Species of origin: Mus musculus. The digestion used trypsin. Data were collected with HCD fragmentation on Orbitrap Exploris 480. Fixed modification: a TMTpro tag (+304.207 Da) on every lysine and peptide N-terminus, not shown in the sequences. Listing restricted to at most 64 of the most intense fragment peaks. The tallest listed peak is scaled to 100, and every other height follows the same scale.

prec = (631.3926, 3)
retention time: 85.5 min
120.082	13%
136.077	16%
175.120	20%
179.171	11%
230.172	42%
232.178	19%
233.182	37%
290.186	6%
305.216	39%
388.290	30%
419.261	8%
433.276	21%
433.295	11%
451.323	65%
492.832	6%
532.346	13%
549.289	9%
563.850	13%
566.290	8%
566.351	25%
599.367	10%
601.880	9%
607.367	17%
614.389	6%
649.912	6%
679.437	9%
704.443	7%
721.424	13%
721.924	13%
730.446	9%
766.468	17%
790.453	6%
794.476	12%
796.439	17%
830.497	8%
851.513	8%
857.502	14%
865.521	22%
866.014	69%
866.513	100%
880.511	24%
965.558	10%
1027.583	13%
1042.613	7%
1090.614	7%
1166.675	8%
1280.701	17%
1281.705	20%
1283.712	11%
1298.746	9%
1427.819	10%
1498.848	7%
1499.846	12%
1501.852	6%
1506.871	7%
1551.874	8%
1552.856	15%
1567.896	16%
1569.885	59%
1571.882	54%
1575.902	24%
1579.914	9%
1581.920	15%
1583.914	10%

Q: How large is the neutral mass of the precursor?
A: Computed: 1891.156 Da. Method: (m/z − 1.00728) × 3.

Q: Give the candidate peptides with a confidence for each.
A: QKFNSLDK
Confidence in the match: 99%
Could also be: none in contention

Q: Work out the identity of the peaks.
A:
m/z 451.323: y1
m/z 566.351: y2
m/z 679.437: y3
m/z 766.468: y4
m/z 880.511: y5
m/z 1027.583: y6
m/z 730.446: y7²⁺
m/z 433.276: b1
m/z 433.295: b2²⁺
m/z 563.850: b4²⁺
m/z 607.367: b5²⁺
m/z 721.424: b7²⁺
m/z 120.082: imm F
m/z 305.216: whole tag
m/z 721.924: b7²⁺ iso1